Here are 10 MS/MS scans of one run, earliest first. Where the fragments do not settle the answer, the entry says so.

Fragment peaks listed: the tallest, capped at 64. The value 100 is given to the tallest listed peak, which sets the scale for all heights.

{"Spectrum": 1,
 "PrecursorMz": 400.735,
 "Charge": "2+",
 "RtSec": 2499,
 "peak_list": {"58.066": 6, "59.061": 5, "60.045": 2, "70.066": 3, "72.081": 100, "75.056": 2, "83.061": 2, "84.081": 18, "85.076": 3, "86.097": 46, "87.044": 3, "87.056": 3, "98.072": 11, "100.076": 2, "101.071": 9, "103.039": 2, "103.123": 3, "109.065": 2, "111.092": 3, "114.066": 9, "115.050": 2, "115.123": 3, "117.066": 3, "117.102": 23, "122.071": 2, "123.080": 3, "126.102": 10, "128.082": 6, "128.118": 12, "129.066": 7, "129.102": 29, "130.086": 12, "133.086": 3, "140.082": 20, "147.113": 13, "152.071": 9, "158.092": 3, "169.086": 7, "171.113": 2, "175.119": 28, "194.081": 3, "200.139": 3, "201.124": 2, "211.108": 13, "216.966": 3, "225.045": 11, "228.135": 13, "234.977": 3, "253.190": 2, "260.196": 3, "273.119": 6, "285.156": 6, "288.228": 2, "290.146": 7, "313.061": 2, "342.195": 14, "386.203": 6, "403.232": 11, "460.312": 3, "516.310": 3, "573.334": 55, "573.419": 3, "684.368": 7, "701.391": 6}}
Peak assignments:
immonium V	72.081
immonium L/I	86.097
immonium Q	101.071
y1-NH3	158.092
internal GI	171.113
y1	175.119
a2	200.139
b2-NH3	211.108
b2	228.135
y2-NH3	273.119
b3	285.156
y2	290.146
y6-H2O++	342.195
y3-NH3	386.203
y3	403.232
y4	516.310
y5	573.334
y6-NH3	684.368
y6	701.391
Top candidate: VQGIIDR 50%; VQGLLDR 50%

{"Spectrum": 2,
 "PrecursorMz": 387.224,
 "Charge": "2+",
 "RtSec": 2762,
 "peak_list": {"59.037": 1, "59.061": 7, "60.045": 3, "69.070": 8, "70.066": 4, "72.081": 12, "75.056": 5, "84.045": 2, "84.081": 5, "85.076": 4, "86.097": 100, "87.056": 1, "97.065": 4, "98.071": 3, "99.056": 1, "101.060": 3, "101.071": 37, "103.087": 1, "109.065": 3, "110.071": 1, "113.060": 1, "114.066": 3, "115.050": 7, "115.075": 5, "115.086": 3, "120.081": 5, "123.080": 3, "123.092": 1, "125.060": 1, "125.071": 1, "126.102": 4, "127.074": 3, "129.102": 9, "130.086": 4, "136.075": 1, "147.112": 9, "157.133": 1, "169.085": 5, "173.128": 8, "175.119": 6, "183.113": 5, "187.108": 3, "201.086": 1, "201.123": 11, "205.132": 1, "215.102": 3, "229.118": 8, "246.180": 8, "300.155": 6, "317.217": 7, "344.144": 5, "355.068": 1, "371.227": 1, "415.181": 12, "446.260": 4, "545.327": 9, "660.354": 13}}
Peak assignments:
immonium V	72.081
immonium E-H2O	84.045
immonium K-NH3	84.081
immonium L/I	86.097
y1-H2O	129.102
y1-NH3	130.086
y1	147.112
internal DV-CO	187.108
internal EA	201.086
a2	201.123
internal DV	215.102
b2	229.118
y2	246.180
internal VEA	300.155
y3	317.217
internal DVE	344.144
internal DVEA	415.181
y4	446.260
y5	545.327
y6	660.354
Top candidate: IDVEAVK 99%
Backbone bonds with an ion: 6 of 6
Source protein: histidinol-phosphate transaminase (CHLRE_16g672385v5, A8J3D3)
Position in protein: 155-161

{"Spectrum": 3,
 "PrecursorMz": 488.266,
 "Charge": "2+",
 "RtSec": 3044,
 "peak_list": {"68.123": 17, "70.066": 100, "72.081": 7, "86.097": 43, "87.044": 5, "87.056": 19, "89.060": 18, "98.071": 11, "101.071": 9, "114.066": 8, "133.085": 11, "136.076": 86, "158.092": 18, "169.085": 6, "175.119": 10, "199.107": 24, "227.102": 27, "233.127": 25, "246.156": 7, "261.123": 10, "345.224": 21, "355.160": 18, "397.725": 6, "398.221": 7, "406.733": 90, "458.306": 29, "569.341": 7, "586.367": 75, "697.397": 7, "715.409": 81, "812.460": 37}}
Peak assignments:
immonium P	70.066
immonium V	72.081
immonium L/I	86.097
immonium Q	101.071
immonium Y	136.076
y1-NH3	158.092
y1	175.119
internal PE-CO	199.107
internal PE	227.102
a2	233.127
y2	246.156
b2	261.123
y3	345.224
internal PEQ	355.160
y7-H2O++	397.725
y7-NH3++	398.221
y7++	406.733
y4	458.306
y5-NH3	569.341
y5	586.367
y6-H2O	697.397
y6	715.409
y7	812.460
Top candidate: YPEQIVAR 99%
Backbone bonds with an ion: 7 of 7
Source protein: Uncharacterized protein (CHLRE_10g439900v5, A0A2K3DAF7)
Position in protein: 80-87

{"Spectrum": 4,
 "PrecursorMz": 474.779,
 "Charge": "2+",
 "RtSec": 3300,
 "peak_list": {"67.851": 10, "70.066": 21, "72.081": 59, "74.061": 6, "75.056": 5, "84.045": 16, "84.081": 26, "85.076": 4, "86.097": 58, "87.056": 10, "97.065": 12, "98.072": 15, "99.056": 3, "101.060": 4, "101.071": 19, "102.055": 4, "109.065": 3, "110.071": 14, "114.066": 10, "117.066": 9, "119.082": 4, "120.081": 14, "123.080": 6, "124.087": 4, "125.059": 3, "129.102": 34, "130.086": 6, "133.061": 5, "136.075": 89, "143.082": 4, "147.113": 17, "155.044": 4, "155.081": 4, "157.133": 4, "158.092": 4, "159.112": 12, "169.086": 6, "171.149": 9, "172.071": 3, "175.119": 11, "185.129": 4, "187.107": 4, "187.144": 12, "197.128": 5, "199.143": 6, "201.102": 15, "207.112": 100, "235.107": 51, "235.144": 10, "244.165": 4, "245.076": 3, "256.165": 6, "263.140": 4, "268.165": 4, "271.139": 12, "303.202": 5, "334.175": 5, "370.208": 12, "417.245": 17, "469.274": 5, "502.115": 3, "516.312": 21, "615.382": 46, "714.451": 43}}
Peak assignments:
immonium V	72.081
immonium K-NH3	84.081
immonium N	87.056
y1-H2O	129.102
y1-NH3	130.086
immonium Y	136.075
y1	147.113
internal VV-CO	171.149
internal NG	172.071
internal VV	199.143
a2	207.112
b2	235.107
internal YV-CO	235.144
internal YV	263.140
internal VNG	271.139
y3	303.202
b3	334.175
internal VVNG	370.208
y4	417.245
y5	516.312
y6	615.382
y7	714.451
Top candidate: AYVVVNGVK 99%
Backbone bonds with an ion: 6 of 8
Source protein: Low-CO2 inducible protein LCIC (LciC, Q75NZ1)
Position in protein: 319-327

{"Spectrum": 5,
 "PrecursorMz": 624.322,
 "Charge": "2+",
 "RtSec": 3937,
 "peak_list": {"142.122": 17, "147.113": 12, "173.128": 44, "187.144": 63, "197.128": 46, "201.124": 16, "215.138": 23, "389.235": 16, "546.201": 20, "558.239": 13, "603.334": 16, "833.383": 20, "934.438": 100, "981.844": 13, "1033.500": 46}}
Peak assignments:
y1	147.113
internal TV-CO	173.128
a2	187.144
b2-H2O	197.128
internal TV	201.124
b2	215.138
y3	389.235
y5	603.334
y7	833.383
y8	934.438
y9	1033.500
Top candidate: LTVTDDDVIEK 99%
Backbone bonds with an ion: 6 of 10
Source protein: E1 ubiquitin-activating enzyme (CHLRE_09g386400v5, A8J1C1)
Position in protein: 500-510

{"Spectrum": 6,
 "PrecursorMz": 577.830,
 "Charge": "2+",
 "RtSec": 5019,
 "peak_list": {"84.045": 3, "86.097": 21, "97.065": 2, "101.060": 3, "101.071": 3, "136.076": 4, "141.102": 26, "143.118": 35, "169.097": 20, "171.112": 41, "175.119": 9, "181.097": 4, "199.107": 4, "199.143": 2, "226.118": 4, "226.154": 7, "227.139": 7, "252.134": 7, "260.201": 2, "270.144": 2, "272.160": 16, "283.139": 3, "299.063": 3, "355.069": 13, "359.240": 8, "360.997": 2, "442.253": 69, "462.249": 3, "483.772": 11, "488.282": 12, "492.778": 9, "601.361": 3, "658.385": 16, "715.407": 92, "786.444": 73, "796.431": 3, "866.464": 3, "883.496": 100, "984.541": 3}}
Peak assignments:
immonium E-H2O	84.045
immonium L/I	86.097
internal PA-CO	141.102
a2	143.118
internal PA	169.097
b2	171.112
y1	175.119
internal TP-H2O	181.097
internal TP	199.107
internal PAG	226.118
internal TPA-H2O	252.134
internal TPA	270.144
b3	272.160
internal PAGG	283.139
y3	359.240
y9++	442.253
y10-H2O++	483.772
y4	488.282
y10++	492.778
y5	601.361
y6	658.385
y7	715.407
y8	786.444
y9-NH3	866.464
y9	883.496
y10	984.541
Top candidate: GLTPAGGIEALR 99%
Backbone bonds with an ion: 9 of 11
Source protein: SAP domain-containing protein (CHLRE_09g394065v5, A8J0A0)
Position in protein: 27-38

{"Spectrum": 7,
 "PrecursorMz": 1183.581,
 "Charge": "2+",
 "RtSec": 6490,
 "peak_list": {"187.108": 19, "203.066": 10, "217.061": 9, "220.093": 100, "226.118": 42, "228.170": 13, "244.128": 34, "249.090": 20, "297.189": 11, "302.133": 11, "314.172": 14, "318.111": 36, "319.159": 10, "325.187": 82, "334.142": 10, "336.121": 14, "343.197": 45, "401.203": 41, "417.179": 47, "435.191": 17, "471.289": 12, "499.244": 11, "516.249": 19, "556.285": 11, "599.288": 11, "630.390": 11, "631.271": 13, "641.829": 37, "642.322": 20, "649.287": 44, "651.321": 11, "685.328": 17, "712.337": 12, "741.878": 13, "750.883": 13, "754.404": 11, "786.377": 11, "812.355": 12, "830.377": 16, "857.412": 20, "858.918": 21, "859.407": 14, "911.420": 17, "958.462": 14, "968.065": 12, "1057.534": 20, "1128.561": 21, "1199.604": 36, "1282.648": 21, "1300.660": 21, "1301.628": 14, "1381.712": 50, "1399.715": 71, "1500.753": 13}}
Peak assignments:
internal SV	187.108
y2-NH3	203.066
y2	220.093
b3-H2O	226.118
internal VK	228.170
b3	244.128
internal TM(+15.99)	249.090
y3-NH3	302.133
internal TM(+15.99)S-H2O	318.111
y3	319.159
b4-H2O	325.187
internal M(+15.99)SV	334.142
internal TM(+15.99)S	336.121
b4	343.197
internal SVVD	401.203
internal VTM(+15.99)S	435.191
b5	471.289
b13-H2O++	641.829
b15-H2O++	741.878
b15++	750.883
b8	754.404
b17-H2O++	858.918
b17-NH3++	859.407
b19-NH3++	958.462
b11	1128.561
b12	1199.604
b13-H2O	1282.648
b13	1300.660
b14-H2O	1381.712
b14	1399.715
b15	1500.753
Top candidate: AATVKPGESWTATVTM(+15.99)SVVDVSN 99%
Backbone bonds with an ion: 11 of 22
Source protein: glucose-6-phosphate 1-epimerase (CHLRE_16g677450v5, A0A2K3CVA1)
Position in protein: 309-331

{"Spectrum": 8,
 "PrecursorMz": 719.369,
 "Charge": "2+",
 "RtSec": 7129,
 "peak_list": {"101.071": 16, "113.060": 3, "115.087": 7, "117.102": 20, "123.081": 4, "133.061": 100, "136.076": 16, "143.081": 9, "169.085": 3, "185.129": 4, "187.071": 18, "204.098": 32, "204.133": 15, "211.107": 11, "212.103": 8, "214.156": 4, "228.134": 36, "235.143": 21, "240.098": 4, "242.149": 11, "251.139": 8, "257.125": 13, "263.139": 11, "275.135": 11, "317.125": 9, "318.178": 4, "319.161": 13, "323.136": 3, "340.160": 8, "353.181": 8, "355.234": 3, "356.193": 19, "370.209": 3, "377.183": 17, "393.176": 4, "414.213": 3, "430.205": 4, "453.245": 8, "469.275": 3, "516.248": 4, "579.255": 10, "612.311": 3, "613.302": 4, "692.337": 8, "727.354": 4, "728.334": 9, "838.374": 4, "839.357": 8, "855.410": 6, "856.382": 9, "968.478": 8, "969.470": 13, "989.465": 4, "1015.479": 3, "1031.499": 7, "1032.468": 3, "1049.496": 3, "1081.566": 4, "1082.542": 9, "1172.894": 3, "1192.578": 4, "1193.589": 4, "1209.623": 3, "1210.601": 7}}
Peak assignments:
immonium Q	101.071
y2	204.133
b2-NH3	211.107
b2	228.134
b10-NH3	1049.496
y11	1081.566
y12-H2O	1192.578
y12-NH3	1193.589
y12	1210.601
Top candidate: NLEAPADNLQAPGK 60%

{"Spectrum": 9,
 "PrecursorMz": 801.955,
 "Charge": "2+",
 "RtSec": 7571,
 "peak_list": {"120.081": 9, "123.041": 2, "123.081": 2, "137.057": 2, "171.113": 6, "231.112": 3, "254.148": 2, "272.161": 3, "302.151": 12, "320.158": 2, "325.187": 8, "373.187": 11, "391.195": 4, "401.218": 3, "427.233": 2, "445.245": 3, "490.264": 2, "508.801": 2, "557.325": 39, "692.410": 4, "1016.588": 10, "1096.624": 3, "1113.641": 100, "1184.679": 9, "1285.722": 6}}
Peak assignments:
immonium F	120.081
b2	171.113
internal LGT-H2O	254.148
internal LGT	272.161
internal AFT-H2O	302.151
internal AFT	320.158
internal PNL	325.187
internal AFTA	391.195
b4-H2O	401.218
b5	490.264
y9++	508.801
y10++	557.325
y6	692.410
y9	1016.588
y10-NH3	1096.624
y10	1113.641
y11	1184.679
y12	1285.722
Top candidate: VAFTAPPNLGTFVLR 90%
Backbone bonds with an ion: 6 of 14
Source protein: Alpha-2-macroglobulin domain-containing protein (CHLRE_16g677205v5, A0A2K3CVV5)
Position in protein: 1521-1535

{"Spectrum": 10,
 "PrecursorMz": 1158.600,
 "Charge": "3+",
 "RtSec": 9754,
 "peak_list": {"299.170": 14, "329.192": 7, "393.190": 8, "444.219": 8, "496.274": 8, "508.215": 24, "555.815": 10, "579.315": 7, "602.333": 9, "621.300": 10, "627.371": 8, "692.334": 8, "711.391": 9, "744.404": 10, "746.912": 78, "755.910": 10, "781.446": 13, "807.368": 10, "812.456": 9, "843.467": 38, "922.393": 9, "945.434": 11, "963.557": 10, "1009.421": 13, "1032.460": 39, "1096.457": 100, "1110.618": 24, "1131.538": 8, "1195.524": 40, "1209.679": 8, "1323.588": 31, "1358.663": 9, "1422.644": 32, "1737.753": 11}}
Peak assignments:
b3	299.170
y3-CH4SO	329.192
y3	393.190
y4-CH4SO	444.219
internal PAVLD	496.274
y4	508.215
b7-H2O	579.315
y5	621.300
y6	692.334
b8	744.404
y7	807.368
b9	843.467
y8	922.393
y9	1009.421
y10-CH4SO	1032.460
y10	1096.457
b12	1110.618
y11	1195.524
y12	1323.588
y13	1422.644
Top candidate: IQGIGAGFVPAVLDTALISEVVQVSSDDAIDM(+15.99)AR 90%
Backbone bonds with an ion: 15 of 33

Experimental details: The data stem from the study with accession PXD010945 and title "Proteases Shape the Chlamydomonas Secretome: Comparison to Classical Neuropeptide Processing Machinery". organism=Chlamydomonas reinhardtii. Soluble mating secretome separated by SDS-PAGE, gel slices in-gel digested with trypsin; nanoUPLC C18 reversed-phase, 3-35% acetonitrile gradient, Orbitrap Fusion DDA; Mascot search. enzyme=trypsin. Instrument | Orbitrap Fusion.